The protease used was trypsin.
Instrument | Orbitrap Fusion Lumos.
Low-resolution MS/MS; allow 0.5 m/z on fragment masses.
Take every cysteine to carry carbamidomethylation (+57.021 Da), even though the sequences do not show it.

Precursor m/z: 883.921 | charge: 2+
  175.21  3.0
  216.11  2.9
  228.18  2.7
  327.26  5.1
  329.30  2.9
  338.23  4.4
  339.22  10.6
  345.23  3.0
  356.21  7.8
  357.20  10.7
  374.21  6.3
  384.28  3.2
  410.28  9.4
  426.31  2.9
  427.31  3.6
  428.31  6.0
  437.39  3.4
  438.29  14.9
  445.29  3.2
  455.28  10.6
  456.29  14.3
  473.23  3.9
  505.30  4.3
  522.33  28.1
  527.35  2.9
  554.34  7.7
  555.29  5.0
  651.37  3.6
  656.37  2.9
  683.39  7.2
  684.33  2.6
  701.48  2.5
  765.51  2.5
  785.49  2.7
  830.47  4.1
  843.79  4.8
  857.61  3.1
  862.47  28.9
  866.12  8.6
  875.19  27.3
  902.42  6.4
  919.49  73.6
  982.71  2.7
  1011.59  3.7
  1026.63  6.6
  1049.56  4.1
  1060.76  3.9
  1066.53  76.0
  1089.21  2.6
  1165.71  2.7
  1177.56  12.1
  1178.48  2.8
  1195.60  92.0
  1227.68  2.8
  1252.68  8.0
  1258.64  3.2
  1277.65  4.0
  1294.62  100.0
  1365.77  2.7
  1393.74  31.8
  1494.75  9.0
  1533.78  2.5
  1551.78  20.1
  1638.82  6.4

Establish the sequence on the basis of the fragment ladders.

The neutral mass is 1765.827 Da for the 2+ precursor at m/z 883.921.

y ions in order from the C-terminus, measured from water plus a proton (19.018):
y1 175.21: +156.19 = R
y2 338.23: +163.02 = Y
y4 522.33: +184.10 = a mass that would fit A + L/I, or P + S
y5 651.37: +129.04 = E
y6 765.51: +114.14 = N
y7 862.47: +96.96 = P
y8 919.49: +57.02 = G
y9 1066.53: +147.04 = F
y10 1195.60: +129.07 = E
y11 1294.62: +99.02 = V
y12 1393.74: +99.12 = V
y13 1494.75: +101.01 = T
y14 1551.78: +57.03 = G
y15 1638.82: +87.04 = S
Final y -> MH+: 128.01 = K/Q

Series: b; read from: N-terminus; start: a proton (1.007):
b2 216.11: +215.10 = a mass that would fit K/Q + S, or N + T
b4 374.21: +158.10 = a mass that would fit A + S, or G + T
b5 473.23: +99.02 = V
b7 701.48: +228.25 = a mass that would fit D + L/I, or E + V, or M + P, or N + N

Sequence with mass gaps: (K/Q)SGTVVEFGPNE(184.10 Da)YR.

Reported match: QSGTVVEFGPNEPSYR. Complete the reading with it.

PS weighs 184.085, for the gap of 184.10.
Whole peptide: calculated 1765.827 Da, measured 1765.827.

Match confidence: high
Fragment annotation: y1 (175.21), y2 (338.23), y4 (522.33), y5 (651.37), y6 (765.51), y7 (862.47), y8 (919.49), y9 (1066.53), y10 (1195.60), y11 (1294.62), y12 (1393.74), y13 (1494.75), y14 (1551.78), y15 (1638.82), b2 (216.11), b4 (374.21), b5 (473.23), b7 (701.48), y4-NH3 (505.30), y8-NH3 (902.42), y9-NH3 (1049.56), y10-H2O (1177.56), y11-NH3 (1277.65), y14-H2O (1533.78), b4-H2O (356.21), b4-NH3 (357.20), b5-H2O (455.28), b5-NH3 (456.29), b6-H2O (554.34), b7-H2O (683.39), b8-H2O (830.47), b12-H2O (1227.68), a5 (445.29), precursor-H2O^2 (875.19)